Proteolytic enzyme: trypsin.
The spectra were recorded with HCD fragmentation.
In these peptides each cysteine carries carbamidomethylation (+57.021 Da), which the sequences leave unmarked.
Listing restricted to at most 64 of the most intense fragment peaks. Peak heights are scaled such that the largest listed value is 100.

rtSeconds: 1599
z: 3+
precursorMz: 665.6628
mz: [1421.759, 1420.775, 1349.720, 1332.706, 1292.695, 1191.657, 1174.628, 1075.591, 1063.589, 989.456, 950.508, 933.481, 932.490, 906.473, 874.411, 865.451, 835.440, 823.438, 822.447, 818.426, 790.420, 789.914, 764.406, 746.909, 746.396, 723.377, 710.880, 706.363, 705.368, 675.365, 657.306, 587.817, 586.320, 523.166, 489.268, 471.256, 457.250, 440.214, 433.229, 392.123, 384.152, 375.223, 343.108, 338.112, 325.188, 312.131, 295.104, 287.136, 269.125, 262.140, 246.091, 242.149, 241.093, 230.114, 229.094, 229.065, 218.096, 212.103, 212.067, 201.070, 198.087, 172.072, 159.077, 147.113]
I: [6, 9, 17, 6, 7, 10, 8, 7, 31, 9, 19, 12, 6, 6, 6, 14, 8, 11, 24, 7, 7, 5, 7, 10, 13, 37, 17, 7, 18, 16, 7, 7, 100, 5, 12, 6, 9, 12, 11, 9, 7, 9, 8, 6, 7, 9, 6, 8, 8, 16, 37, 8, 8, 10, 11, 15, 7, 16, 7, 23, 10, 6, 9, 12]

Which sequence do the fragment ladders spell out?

From precursor m/z 665.6628 and charge 3+, the neutral mass comes to 1993.967 Da.

y ions in order from the C-terminus, measured from water plus a proton (19.018):
y1 147.113: +128.095 = K
y2 262.140: +115.027 = D
y3 375.223: +113.083 = L/I
y4 489.268: +114.045 = N
y5 586.320: +97.052 = P
y6 723.377: +137.057 = H
y7 822.447: +99.070 = V
y8 950.508: +128.061 = Q
y9 1063.589: +113.081 = L/I
y10 1191.657: +128.068 = Q
y11 1292.695: +101.038 = T
y12 1349.720: +57.025 = G
Beyond the last y ion, up to the whole peptide (MH+): 645.25 = residues not identified by this step

Sequence with mass gaps: <645.25>GTQLQVHPNLDK. Leu and Ile weigh the same, so both are written L.

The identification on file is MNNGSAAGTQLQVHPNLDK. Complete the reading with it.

- MNNGSAA: calculated 645.254, observed 645.25
The whole peptide comes to 1993.964 Da, against 1993.967 measured.

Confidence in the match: 0.99
Matched peaks:
586.32  y5
723.38  y6
246.09  b2
1063.59  y9
822.45  y7
950.51  y8
705.37  y6-H2O
1349.72  y12
710.88  y13(2+)
675.37  y12(2+)
212.10  int PN
262.14  y2
229.07  b2-NH3
746.40  y14(2+)
440.21  int PNLD
489.27  y4
933.48  y8-NH3
147.11  y1
229.09  int NN
230.11  int TQ
1191.66  y10
375.22  y3
159.08  int SA
242.15  int QL
287.14  int GTQ
1174.63  y10-NH3
269.13  int GTQ-H2O
343.11  b3-NH3
1292.70  y11
218.10  a2
818.43  y16(2+)
325.19  int PNL
790.42  y15(2+) M+1
587.82  y10-NH3(2+)
932.49  y8-H2O
172.07  int NG
471.26  y4-H2O
1332.71  y12-NH3
789.91  y15(2+)